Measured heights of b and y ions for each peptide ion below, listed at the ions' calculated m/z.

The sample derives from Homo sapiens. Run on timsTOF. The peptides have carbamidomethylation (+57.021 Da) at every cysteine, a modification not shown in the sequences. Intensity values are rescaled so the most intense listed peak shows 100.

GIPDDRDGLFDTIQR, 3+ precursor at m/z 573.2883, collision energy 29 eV
385.177 100 b7 2+
517.309 44 y4
632.336 25 y5
668.336 18 y11 2+
725.850 94 y12 2+
769.348 41 b7
774.376 57 y13 2+
779.405 69 y6
949.510 37 y8

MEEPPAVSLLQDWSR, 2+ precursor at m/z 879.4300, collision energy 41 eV
563.257 56 y4
691.316 70 y5
754.344 51 b7
804.400 100 y6
841.376 70 b8
1004.516 59 y8
1103.584 98 y9
1174.621 14 y10
1271.674 29 y11

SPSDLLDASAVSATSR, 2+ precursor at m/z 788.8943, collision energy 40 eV
272.124 13 b3
387.151 100 b4
434.236 37 y4
500.235 55 b5
521.268 63 y5
613.319 78 b6
620.336 33 y6
691.373 22 y7
728.346 33 b7
778.405 30 y8
799.383 25 b8
849.442 67 y9
886.415 78 b9
957.452 17 b10
964.469 28 y10
1077.553 38 y11
1190.638 23 y12
1305.664 17 y13
1392.697 20 y14

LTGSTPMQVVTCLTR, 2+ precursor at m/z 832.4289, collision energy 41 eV
359.193 84 b4
460.240 89 b5
549.281 73 y4
557.293 57 b6
650.329 100 y5
749.397 80 y6
848.466 45 y7
915.460 25 b9
976.524 81 y8
1204.618 72 y10
1305.665 24 y11

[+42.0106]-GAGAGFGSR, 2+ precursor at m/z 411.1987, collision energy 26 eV
262.151 7 y2
299.135 26 b4
319.172 21 y3
503.225 17 b6
523.262 100 y5
560.246 6 b7
594.299 4 y6
647.278 5 b8